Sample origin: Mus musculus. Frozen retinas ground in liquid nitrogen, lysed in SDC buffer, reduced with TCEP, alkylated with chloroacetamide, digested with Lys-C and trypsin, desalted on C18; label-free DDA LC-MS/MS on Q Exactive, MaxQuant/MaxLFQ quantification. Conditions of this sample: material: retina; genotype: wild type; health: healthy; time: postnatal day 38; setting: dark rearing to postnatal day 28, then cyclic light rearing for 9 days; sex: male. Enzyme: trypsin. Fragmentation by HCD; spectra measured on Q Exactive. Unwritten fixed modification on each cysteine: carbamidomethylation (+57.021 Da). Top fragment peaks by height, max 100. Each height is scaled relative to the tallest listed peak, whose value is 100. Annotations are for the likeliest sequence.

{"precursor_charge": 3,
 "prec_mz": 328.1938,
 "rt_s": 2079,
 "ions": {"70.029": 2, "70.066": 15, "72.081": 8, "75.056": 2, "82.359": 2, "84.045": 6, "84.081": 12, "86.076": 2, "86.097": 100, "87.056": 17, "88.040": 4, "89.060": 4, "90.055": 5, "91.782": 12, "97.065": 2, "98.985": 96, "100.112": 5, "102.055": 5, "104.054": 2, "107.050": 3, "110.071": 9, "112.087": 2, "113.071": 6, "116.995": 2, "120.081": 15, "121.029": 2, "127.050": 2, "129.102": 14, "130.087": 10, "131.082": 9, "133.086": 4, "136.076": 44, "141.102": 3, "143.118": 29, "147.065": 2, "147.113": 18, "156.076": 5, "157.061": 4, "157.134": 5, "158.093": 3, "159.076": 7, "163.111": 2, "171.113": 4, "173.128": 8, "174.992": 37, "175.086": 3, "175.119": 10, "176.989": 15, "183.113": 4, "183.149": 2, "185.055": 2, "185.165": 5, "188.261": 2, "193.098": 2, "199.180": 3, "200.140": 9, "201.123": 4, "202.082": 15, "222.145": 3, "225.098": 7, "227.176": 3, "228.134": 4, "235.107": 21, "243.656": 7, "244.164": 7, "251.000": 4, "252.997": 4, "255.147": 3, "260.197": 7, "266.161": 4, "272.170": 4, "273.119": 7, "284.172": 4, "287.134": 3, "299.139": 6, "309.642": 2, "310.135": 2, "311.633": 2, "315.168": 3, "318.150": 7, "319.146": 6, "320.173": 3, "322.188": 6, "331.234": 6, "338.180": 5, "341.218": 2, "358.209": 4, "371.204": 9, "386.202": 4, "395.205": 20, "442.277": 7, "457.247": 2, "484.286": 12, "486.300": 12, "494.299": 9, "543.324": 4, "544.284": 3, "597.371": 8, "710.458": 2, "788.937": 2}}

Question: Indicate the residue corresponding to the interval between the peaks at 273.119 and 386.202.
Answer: They sit 113.083 apart, and that matches leucine or isoleucine (L/I) (residue mass 113.084).

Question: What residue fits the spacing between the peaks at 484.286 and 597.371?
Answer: The gap equals 113.085 and corresponds to leucine or isoleucine (L/I), which has a residue mass of 113.084.

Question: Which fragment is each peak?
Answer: 147.113 is y1 +K; 284.172 is y2 +H; 371.204 is y3 +S; 484.286 is y4 +L; 597.371 is y5 +L; 710.458 is y6 +L; 159.076 is b2 +AS; 273.119 is b3 +N; 386.202 is b4 +L; 129.102 is y1-H2O; 130.087 is y1-NH3; 266.161 is y2-H2O; 131.082 is a2; 358.209 is a4; 322.188 is p-H2O+++; 315.168 is internal SNL; 320.173 is internal LSH-H2O; 338.180 is internal LSH; 341.218 is internal NLL; 84.081 is immonium K-NH3; 86.097 is immonium L/I; 87.056 is immonium N; 110.071 is immonium H

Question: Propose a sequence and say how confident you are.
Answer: ASNLLLSHK (99%)

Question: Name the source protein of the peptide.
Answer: Serine/threonine-protein kinase VRK1 (Vrk1, Q80X41), residues 180 to 188.

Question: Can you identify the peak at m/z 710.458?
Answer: The peak at m/z 710.458 is y6: the last 6 residues (LLLSHK), charge 1+.